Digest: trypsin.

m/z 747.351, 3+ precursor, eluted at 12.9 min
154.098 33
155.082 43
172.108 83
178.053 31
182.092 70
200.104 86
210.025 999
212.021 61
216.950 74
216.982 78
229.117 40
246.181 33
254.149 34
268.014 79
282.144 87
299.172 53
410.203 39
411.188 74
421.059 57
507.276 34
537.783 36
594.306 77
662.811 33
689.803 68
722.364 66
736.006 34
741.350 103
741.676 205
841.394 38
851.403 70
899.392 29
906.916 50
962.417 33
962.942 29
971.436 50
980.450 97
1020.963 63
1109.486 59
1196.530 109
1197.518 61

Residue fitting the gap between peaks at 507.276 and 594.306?
The distance between the peaks is 87.030, which fits the residue mass of serine (S), 87.032.

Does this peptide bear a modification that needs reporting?
None.

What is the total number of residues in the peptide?
It has 20 residues.

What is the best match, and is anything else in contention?
QAVEMKNDKSEEEQSSSSVK [99%]

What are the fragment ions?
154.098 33 unassigned
155.082 43 unassigned
172.108 83 a2
178.053 31 unassigned
182.092 70 b2-H2O
200.104 86 b2
210.025 999 unassigned
212.021 61 unassigned
216.950 74 unassigned
216.982 78 unassigned
229.117 40 VE internal
246.181 33 y2
254.149 34 unassigned
268.014 79 unassigned
282.144 87 b3-NH3
299.172 53 b3
410.203 39 b4-H2O
411.188 74 b4-NH3
421.059 57 unassigned
507.276 34 y5
537.783 36 unassigned
594.306 77 y6
662.811 33 y12 2+
689.803 68 unassigned
722.364 66 y7
736.006 34 unassigned
741.350 103 precursor-H2O 3+
741.676 205 precursor-NH3 3+
841.394 38 y15 2+
851.403 70 y8
899.392 29 b8-NH3
906.916 50 y16 2+
962.417 33 y17-H2O 2+
962.942 29 unassigned
971.436 50 y17 2+
980.450 97 y9
1020.963 63 y18 2+
1109.486 59 y10
1196.530 109 y11
1197.518 61 unassigned

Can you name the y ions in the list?
y2, y5, y6, y7, y8, y9, y10, y11, y12, y15, y16, y17 and y18.